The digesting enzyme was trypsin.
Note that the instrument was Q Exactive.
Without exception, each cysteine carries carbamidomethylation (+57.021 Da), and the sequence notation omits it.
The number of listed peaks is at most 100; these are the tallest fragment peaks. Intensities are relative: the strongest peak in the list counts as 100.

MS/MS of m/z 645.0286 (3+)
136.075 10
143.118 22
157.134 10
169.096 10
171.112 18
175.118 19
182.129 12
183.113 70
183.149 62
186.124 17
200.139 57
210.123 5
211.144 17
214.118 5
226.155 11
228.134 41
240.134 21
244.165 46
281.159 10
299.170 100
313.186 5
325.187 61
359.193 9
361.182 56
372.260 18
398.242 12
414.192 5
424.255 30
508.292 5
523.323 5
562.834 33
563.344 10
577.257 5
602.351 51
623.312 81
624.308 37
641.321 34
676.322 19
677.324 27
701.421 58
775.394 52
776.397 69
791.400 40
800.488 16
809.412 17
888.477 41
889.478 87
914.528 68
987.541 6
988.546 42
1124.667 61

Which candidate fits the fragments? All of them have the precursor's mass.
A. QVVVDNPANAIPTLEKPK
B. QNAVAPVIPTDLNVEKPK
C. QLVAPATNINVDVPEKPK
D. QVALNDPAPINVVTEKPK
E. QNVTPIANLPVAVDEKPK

D fits best. How many b and y ions does each candidate match? 3 for A, 2 for B, 2 for C, 12 for D and 2 for E.

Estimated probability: 99%
What each peak is: b3 at 299.170, b6-H2O at 623.312, y8 at 914.528, int PI-CO at 183.149, int PIN at 325.187, y10 at 1124.667, y6 at 701.421, a2 at 200.139, y5 at 602.351, y2 at 244.165, b2 at 228.134, b8-H2O at 791.400, b6 at 641.321, y10 2+ at 562.834, int PINV at 424.255, int VA-CO at 143.118, y3 at 372.260, int VA at 171.112, int PI at 211.144, b8 at 809.412, int NV-CO at 186.124, y7 at 800.488, int VALN at 398.242, y2-H2O at 226.155, b3-H2O at 281.159, int PA at 169.096, int TEK at 359.193, b2-H2O at 210.123, b5-H2O at 508.292, int NV at 214.118, int PINVV at 523.323, int NVV at 313.186